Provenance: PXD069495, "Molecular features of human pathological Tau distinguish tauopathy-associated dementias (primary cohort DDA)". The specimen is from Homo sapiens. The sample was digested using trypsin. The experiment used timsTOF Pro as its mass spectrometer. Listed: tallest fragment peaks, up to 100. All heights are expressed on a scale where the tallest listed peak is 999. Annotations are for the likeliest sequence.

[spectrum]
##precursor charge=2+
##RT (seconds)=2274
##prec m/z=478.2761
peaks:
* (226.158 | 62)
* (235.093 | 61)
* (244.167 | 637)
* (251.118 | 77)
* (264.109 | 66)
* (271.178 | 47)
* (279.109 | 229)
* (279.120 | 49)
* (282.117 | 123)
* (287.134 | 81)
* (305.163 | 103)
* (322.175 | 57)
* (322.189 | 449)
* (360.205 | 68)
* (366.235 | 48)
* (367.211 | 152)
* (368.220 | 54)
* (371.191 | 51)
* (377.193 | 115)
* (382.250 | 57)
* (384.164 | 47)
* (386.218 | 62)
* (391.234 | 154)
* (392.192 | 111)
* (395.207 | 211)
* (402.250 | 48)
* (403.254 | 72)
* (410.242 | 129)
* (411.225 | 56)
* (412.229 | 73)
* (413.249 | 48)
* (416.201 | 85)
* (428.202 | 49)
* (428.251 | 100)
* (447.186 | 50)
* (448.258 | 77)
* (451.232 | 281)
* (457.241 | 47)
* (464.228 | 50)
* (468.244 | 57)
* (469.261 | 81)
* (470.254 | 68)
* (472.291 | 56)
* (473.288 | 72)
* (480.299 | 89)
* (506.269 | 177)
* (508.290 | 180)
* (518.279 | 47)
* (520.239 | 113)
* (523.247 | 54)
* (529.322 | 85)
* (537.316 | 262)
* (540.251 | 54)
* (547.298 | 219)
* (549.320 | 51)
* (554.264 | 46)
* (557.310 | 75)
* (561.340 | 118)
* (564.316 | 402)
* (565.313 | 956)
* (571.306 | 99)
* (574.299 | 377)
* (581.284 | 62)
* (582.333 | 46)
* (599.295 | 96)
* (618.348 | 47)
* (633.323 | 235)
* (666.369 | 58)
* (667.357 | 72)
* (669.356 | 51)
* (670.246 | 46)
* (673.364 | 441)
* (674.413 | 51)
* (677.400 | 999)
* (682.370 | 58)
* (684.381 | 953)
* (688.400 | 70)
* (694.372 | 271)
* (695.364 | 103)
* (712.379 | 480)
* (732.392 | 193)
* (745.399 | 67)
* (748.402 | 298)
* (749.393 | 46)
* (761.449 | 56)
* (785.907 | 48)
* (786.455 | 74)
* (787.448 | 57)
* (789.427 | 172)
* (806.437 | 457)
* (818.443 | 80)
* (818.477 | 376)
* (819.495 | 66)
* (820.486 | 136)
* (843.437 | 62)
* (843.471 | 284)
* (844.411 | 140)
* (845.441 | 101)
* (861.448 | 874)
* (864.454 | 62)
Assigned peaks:
y2 +PK: 244.167
y3 +F: 391.234
y4 +G: 448.258
y5 +L: 561.340
y6 +I: 674.413
y7 +S: 761.449
y8 +G: 818.477
b3 +HGS: 282.117
b4 +I: 395.207
b5 +L: 508.290
b6 +G: 565.313
b7 +F: 712.379
b3-H2O: 264.109
b4-H2O: 377.193
b6-H2O: 547.298
b7-H2O: 694.372
a4: 367.211
a6: 537.316
a7: 684.381
precursor-H2O++: 469.261
Peptide candidates: {"HGSILGFPK": "high, 99%"}
Formula: C45H70N12O11; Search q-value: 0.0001; Measured neutral mass: 954.538 Da; Specificity: one end was not made by the enzyme; Order not fixed by the main ion series: P8-K9